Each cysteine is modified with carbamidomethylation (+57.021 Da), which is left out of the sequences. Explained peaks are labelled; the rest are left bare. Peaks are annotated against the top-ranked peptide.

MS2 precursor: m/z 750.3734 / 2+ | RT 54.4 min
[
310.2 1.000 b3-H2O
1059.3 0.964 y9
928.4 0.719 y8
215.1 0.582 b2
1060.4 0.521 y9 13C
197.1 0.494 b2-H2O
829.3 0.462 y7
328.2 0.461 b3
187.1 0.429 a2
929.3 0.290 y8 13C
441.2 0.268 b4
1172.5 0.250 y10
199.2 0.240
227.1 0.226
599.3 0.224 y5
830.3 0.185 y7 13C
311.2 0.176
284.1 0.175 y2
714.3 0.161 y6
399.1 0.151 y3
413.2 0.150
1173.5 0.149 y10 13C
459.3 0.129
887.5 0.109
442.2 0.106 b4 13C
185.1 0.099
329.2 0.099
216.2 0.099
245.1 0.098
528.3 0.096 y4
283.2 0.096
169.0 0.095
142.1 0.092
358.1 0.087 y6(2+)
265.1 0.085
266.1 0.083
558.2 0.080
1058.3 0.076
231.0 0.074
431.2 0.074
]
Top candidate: ITLLMVDDAEDEK[Label:13C(6)15N(2)] (prob. 0.99)
Formula: C57[13C]6H106N12[15N]2O25S
Theoretical neutral mass: 1498.7316 Da
Intensity explained: 78%
Backbone bonds with an ion: 10 of 12
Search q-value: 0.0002
Taxon: Saccharomyces cerevisiae
Observed mass: 1498.732 Da

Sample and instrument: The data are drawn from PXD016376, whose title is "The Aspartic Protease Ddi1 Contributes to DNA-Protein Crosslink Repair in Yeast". Sample: Saccharomyces cerevisiae. Chromatin pellets in 8 M urea, reduced/alkylated, Benzonase plus LysC then trypsin digestion, C18 desalting; 50 cm C18 nano-LC (nLC1000) on Orbitrap Fusion, HCD/EThcD fragmentation, ion-trap MS/MS, SILAC quantification. The sample: material: chromatin fraction. The sample was digested using trypsin. Spectra were acquired by HCD fragmentation; the instrument was Orbitrap Fusion. Fragment tolerance: 0.5 m/z.